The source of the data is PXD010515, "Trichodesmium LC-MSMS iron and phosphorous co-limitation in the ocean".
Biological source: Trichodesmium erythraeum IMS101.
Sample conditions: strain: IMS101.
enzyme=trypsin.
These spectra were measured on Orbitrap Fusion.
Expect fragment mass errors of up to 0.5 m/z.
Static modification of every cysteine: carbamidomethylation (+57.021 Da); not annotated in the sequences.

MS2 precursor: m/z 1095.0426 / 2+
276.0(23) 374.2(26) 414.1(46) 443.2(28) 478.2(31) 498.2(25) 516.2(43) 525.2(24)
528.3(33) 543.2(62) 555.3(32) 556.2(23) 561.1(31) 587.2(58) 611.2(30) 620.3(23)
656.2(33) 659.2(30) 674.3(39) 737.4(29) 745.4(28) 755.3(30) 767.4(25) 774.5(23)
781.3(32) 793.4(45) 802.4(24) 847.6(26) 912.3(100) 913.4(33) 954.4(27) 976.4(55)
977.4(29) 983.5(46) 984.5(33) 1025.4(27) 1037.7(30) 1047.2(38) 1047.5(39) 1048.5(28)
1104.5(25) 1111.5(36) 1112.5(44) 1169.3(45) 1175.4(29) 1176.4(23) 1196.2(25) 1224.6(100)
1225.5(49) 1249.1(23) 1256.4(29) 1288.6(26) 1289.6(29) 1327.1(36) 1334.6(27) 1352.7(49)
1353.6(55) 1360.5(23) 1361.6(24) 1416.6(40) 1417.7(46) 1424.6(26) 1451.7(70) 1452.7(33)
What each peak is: y8 at 976.4, y9 +A at 1047.5, y10 +Q at 1175.4, y11 +L at 1288.6, y12 +Q at 1416.6, b6 at 561.1, b7 +L at 674.3, b5-H2O at 414.1, b7-H2O at 656.2, b8-H2O at 755.3, a8 at 745.4, y8 isotope at 977.4, y9 isotope at 1048.5, y10 isotope at 1176.4
Assignment: SATGDELVQLQAPVEM[Oxidation]SLER, probability 0.90
Elemental formula: C91H153N25O35S; Calculated monoisotopic mass: 2188.0682 Da; Precursor error: +1.1 ppm; Matched intensity: 21%; Cleavages seen: 7 of 19; Organism: Trichodesmium erythraeum; Neutral mass: 2188.071 Da; Stretches of unproven order: S1-E6, P13-R20